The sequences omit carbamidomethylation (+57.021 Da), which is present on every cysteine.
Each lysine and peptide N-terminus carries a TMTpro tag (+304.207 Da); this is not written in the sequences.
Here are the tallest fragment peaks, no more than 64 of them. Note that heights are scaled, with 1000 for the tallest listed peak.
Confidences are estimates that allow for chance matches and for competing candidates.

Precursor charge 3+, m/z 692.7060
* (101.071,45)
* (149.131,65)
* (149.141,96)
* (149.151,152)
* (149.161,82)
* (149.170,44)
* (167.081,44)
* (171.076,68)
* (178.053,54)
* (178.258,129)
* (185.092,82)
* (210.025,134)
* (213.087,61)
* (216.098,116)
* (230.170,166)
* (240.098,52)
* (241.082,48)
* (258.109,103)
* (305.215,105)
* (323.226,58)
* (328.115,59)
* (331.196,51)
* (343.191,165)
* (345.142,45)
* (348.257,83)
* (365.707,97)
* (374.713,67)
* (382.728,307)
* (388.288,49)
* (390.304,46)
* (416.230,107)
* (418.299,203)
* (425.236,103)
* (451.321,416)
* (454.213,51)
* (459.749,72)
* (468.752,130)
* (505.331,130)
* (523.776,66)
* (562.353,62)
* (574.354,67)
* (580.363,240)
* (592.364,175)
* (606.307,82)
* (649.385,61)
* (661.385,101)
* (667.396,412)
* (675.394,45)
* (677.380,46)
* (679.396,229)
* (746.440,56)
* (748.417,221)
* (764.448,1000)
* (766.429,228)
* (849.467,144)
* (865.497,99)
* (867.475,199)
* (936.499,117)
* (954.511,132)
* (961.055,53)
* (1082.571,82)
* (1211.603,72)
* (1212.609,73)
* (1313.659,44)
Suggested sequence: LSSSSTSQETPSEK
Match probability: 99%
Next best: none found
Mods: only the fixed ones; Formula: C74[13C]14H148N18[15N]4O34; Calculated monoisotopic mass: 2075.0879 Da; Error: +4.0 ppm; Bonds covered: 13 of 13; Termini: one end was not made by the enzyme; Order not fixed by the main ion series: none
Annotation: y1 = 451.321, y2 = 580.363, y3 = 667.396, y4 = 764.448, y4++ = 382.728, y5 = 865.497, b1 = 418.299, b2 = 505.331, b3 = 592.364, b4 = 679.396, b5 = 766.429, b6 = 867.475, b7 = 954.511, b8 = 1082.571, b9 = 1211.603, y2-H2O = 562.353, y3-H2O = 649.385, y4-H2O = 746.440, b3-H2O = 574.354, b4-H2O = 661.385, b5-H2O = 748.417, b6-H2O = 849.467, b7-H2O = 936.499, a1 = 390.304, int PS-H2O = 167.081, int PS = 185.092, int SQ = 216.098, int QE-H2O = 240.098, int QE = 258.109, int SQE = 345.142, immonium Q = 101.071, tag ion = 305.215, b9 iso1 = 1212.609

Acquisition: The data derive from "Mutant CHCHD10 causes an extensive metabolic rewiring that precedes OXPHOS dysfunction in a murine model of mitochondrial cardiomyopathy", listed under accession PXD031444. The biological material was derived from Mus musculus. Sample details: material: heart. The sample was digested using trypsin. MS instrument: Orbitrap Fusion Lumos | fragmentation: HCD.